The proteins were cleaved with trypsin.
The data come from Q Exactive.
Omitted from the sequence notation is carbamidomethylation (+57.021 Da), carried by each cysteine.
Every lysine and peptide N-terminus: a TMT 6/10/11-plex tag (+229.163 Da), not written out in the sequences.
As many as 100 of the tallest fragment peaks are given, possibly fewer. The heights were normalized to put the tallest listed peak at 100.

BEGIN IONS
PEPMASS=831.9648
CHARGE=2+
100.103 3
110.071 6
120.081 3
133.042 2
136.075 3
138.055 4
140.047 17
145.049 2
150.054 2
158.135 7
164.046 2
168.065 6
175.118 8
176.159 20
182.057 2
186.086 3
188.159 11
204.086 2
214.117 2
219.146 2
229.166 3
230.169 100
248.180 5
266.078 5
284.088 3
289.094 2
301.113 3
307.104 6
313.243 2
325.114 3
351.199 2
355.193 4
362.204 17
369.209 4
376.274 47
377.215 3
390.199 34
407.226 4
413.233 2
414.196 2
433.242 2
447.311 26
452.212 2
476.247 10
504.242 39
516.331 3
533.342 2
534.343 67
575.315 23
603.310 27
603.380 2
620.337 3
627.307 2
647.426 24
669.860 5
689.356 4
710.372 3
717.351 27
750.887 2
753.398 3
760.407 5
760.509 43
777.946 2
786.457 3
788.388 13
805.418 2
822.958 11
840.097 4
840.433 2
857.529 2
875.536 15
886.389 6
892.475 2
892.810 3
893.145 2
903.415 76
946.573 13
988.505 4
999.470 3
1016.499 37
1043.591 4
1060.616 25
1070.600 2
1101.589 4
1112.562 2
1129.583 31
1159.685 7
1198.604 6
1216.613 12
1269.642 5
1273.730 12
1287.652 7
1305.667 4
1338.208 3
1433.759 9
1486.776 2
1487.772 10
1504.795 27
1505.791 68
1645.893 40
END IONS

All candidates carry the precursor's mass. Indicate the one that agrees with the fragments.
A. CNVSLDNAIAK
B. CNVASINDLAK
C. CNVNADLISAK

C fits best.

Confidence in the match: firm, 99%
Matched peaks: C(cam) immonium = 133.042, int. NA = 186.086, int. NV = 214.117, tag ion = 230.169, int. NAD = 301.113, a1 = 362.204, y1 = 376.274, b1 = 390.199, int. NADL = 414.196, y2 = 447.311, a2 = 476.247, b2 = 504.242, y3-18 = 516.331, y3 = 534.343, a3 = 575.315, b3 = 603.310, y4 = 647.426, a4 = 689.356, b4 = 717.351, y5 = 760.509, b5 = 788.388, p-18(2+) = 822.958, y6-18 = 857.529, y6 = 875.536, b6-17 = 886.389, b6 = 903.415, y7 = 946.573, a7 = 988.505, b7-17 = 999.470, b7 = 1016.499, y8-17 = 1043.591, y8 = 1060.616, a8 = 1101.589, b8-17 = 1112.562, b8 = 1129.583, y9 = 1159.685, b9-18 = 1198.604, b9 = 1216.613, b10-18 = 1269.642, y10 = 1273.730, b10 = 1287.652